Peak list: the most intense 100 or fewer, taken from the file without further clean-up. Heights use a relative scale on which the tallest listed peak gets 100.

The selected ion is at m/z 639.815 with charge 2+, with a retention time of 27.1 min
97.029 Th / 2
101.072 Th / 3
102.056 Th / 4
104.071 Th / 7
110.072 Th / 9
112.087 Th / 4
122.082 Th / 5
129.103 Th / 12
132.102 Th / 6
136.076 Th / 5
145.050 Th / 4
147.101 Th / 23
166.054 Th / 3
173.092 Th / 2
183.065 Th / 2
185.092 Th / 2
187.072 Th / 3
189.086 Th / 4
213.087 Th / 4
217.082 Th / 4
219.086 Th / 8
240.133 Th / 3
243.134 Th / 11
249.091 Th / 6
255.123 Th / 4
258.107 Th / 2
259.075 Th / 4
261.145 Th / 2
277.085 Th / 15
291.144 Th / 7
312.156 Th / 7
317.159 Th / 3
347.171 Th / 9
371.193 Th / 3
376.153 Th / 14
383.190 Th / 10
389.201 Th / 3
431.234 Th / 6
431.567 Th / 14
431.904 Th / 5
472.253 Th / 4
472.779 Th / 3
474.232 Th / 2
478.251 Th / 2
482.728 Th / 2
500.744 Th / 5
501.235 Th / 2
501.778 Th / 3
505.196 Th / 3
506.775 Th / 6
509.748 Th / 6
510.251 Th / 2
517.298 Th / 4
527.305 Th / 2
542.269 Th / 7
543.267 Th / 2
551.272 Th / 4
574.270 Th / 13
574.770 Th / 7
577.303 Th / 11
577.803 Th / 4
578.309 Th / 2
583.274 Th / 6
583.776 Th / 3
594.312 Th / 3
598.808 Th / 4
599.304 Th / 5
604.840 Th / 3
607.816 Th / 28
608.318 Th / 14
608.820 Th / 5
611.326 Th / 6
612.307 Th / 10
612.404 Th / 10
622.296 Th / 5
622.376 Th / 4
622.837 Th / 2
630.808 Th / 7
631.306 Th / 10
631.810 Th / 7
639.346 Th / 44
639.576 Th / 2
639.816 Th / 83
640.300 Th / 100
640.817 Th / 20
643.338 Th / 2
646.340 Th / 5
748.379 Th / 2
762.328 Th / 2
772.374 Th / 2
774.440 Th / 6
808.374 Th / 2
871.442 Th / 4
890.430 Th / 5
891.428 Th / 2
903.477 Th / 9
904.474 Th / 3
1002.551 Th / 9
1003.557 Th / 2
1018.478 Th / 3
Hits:
* M[Oxidation]EVEKEKQEL 99%
Modified residues: oxidation on M1; Molecular formula: C53H91N13O21S; Calculated mass: 1277.6173 Da; Matched intensity: 42%; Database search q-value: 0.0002; Protein: Nucleoprotein TPR (TPR, P12270); Stretches of unproven order: M1-E2
Fragment assignments: imm Q at 101.072, imm E at 102.056, y1 at 132.102, b2-CH4SO at 213.087, y2-H2O at 243.134, a2 at 249.091, b2-H2O at 259.075, y2 at 261.145, b2 at 277.085, b3-CH4SO at 312.156, y3-H2O at 371.193, b3 at 376.153, y3 at 389.201, b8-H2O++ at 500.744, b8-NH3++ at 501.235, y8++ at 501.778, b4 at 505.196, b8++ at 509.748, b8++ M+1 at 510.251, y4 at 517.298, b9++ at 574.270, b9++ M+1 at 574.770, precursor-CH4SO++ at 607.816, precursor-CH4SO++ M+1 at 608.318, precursor-CH4SO++ M+2 at 608.820, precursor-H2O++ at 630.808, precursor-NH3++ at 631.306, precursor-NH3++ M+1 at 631.810, precursor++ at 639.816, y5 at 646.340, b6 at 762.328, y6 at 774.440, b7 at 890.430, b7 M+1 at 891.428, y7 at 903.477, y7 M+1 at 904.474, y8 at 1002.551, y8 M+1 at 1003.557, b8 at 1018.478

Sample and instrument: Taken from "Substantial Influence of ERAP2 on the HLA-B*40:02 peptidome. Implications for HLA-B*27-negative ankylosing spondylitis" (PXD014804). Derived from Homo sapiens. The sample: strain: HMy2.C1R transfected with HLA-B*40:02; material: B lymphoblastoid cells; extract: HLA class I-bound peptides (W6/32 immunoaffinity, acid elution). The peptides went into the measurement without being digested by a protease. Mass spectrometer: Q Exactive. Fragmentation method: HCD.